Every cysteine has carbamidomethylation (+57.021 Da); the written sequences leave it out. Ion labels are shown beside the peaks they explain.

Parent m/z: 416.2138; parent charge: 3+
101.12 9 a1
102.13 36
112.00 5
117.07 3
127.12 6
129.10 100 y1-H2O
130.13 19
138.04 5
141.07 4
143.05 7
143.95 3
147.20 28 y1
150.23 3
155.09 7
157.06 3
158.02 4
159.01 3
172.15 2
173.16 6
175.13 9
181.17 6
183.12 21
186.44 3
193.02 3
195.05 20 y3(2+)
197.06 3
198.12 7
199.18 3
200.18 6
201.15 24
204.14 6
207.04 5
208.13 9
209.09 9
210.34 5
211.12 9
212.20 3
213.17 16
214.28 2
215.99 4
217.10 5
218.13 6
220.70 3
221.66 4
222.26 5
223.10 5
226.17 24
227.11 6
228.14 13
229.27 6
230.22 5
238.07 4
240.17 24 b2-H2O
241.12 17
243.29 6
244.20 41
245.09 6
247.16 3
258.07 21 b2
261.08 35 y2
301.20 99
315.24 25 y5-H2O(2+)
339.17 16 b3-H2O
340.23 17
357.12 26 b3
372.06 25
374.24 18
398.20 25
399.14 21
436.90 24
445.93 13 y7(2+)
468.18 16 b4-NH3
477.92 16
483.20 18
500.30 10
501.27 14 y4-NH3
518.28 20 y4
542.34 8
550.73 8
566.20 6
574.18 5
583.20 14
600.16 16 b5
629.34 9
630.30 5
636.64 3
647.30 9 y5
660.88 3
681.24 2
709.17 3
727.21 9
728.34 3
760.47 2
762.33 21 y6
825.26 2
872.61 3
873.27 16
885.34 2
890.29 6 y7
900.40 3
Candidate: KEVQDEEKNK
Confidence in the match: 99%
Chemical formula: C51H87N15O21; Theoretical neutral mass: 1245.6201 Da; Bond coverage: 8 of 9; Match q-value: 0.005; Neutral mass: 1245.620 Da; Order not fixed by the main ion series: K1-E2

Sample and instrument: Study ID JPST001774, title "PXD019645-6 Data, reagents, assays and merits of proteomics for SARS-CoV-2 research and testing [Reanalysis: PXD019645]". Proteins were cut into peptides with trypsin. Measured on Orbitrap Fusion Lumos. MS2 resolution: low (0.5 m/z tolerance).